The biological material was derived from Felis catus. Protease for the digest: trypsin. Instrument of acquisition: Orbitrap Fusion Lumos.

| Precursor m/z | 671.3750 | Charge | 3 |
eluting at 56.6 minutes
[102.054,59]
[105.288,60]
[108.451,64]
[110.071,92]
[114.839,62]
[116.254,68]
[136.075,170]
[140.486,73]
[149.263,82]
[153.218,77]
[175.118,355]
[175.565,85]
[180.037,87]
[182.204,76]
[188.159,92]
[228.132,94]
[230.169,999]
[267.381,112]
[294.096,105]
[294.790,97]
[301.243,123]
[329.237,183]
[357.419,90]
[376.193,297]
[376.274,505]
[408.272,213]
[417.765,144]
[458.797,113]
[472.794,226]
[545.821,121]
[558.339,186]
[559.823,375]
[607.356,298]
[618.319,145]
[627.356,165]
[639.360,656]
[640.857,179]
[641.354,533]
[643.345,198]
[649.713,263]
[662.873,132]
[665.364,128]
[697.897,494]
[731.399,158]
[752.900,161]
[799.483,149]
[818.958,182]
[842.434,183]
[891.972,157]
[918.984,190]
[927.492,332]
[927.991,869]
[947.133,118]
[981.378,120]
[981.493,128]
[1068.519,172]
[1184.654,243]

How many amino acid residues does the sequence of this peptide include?
13 residues.

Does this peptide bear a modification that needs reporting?
Yes. Present: a TMT 6/10/11-plex tag on the N-terminus and a TMT 6/10/11-plex tag on K2.

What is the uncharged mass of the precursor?
M = (m/z − 1.00728) × 3 = 2011.103 Da.

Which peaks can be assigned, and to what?
175.118  y1+ +R
376.193  y3+ +SN
618.319  y5+ +LE
731.399  y6+ +I
981.493  y8+ +SY
1068.519  y9+ +S
842.434  y12++ +K[+229.1629]EE
329.237  b1+ +[+229.1629]-V
408.272  b3++ +K[+229.1629]E
472.794  b4++ +E
559.823  b6++ +SS
641.354  b7++ +Y
697.897  b8++ +I
818.958  b10++ +LE
301.243  a1+
665.364  precursor-H2O+++
102.054  E immonium
136.075  Y immonium
230.169  tag ion

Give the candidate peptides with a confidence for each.
[+229.1629]-VK[+229.1629]EESSYILESNR (confidence 99%)

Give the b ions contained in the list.
b1, b3, b4, b6, b7, b8 and b10.

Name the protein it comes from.
RUN domain-containing protein (RUFY3, A0ABI7X7X1), residues 393 to 405.

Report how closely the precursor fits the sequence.
Compared with the calculated m/z (671.3737), the error amounts to +2.0 ppm.

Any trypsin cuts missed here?
No cut occurred after K2, so the count is 1.